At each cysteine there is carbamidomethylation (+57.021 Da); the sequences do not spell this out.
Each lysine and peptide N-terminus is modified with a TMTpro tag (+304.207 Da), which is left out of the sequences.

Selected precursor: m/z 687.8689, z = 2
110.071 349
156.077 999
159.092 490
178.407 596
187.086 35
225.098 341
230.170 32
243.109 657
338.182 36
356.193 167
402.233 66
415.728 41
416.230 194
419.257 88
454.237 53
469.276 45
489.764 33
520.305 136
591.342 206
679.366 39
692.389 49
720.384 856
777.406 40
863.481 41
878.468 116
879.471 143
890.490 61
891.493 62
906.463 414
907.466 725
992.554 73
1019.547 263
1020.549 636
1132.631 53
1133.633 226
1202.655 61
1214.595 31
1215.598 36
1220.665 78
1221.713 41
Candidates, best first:
- NTAEWLLSH, confident, 99%
Mods: only the fixed ones
Chemical formula: C56[13C]7H96N14[15N]2O18
Calculated monoisotopic mass: 1373.7264 Da
Precursor error: -2.3 ppm
Share of listed intensity explained: 61%
Cleavages seen: 8 of 8
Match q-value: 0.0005
Source protein: Purine nucleoside phosphorylase (PNP, P00491)
Residues: 12-20
Species: Homo sapiens
Stretches of unproven order: none
Identified fragments: 156.08 [y1+], 720.38 [b4+], 243.11 [y2+], 159.09 [imm W], 906.46 [b5+], 110.07 [imm H], 225.10 [y2-H2O+], 1019.55 [b6+], 591.34 [b3+], 356.19 [y3+], 520.31 [b2+], 878.47 [a5+], 419.26 [b1+], 1132.63 [b7+], 692.39 [a4+], 469.28 [y4+], 338.18 [y3-H2O+]

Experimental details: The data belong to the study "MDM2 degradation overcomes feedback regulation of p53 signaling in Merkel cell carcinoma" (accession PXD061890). Taxon: Homo sapiens. enzyme=trypsin. Setup: Orbitrap Fusion Lumos, HCD.